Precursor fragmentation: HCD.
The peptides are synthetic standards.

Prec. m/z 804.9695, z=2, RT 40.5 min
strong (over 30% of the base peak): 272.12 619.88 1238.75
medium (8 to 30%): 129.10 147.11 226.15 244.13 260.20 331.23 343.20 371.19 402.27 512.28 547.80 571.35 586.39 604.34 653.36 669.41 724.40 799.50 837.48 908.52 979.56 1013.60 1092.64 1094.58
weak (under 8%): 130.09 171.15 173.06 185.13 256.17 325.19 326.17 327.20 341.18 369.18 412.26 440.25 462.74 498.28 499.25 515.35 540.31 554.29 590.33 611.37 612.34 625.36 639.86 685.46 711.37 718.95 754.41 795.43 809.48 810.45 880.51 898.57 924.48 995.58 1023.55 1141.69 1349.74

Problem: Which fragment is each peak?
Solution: 147.11 is y1 +K | 260.20 is y2 +I | 331.23 is y3 +A | 402.27 is y4 +A | 515.35 is y5 +I | 586.39 is y6 +A | 685.46 is y7 +V | 799.50 is y8 +N | 898.57 is y9 +V | 1013.60 is y10 +D | 1141.69 is y11 +K | 571.35 is y11^2 | 1238.75 is y12 +P | 619.88 is y12^2 | 669.41 is y13^2 +V | 718.95 is y14^2 +V | 173.06 is b2 +GD | 272.12 is b3 +V | 371.19 is b4 +V | 711.37 is b7 +PKD | 924.48 is b9 +VN | 462.74 is b9^2 | 1023.55 is b10 +V | 512.28 is b10^2 | 1094.58 is b11 +A | 547.80 is b11^2 | 604.34 is b12^2 +I | 639.86 is b13^2 +A | 1349.74 is b14 +A | 129.10 is y1-H2O | 130.09 is y1-NH3 | 611.37 is y12-NH3^2 | 244.13 is a3 | 343.20 is a4 | 185.13 is internal AI | 226.15 is internal PK | 256.17 is internal AIA | 327.20 is internal AIAA | 341.18 is internal PKD | 440.25 is internal VPKD | 554.29 is internal PKDVN | 653.36 is internal PKDVNV

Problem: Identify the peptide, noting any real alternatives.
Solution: GDVVPKDVNVAIAAIK
Posterior probability: 99%

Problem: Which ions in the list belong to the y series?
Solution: y1, y2, y3, y4, y5, y6, y7, y8, y9, y10, y11, y12, y13 and y14.

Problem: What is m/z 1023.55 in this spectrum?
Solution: The ion observed at m/z 1023.55 is b10. It represents the first 10 residues (GDVVPKDVNV), charge 1+.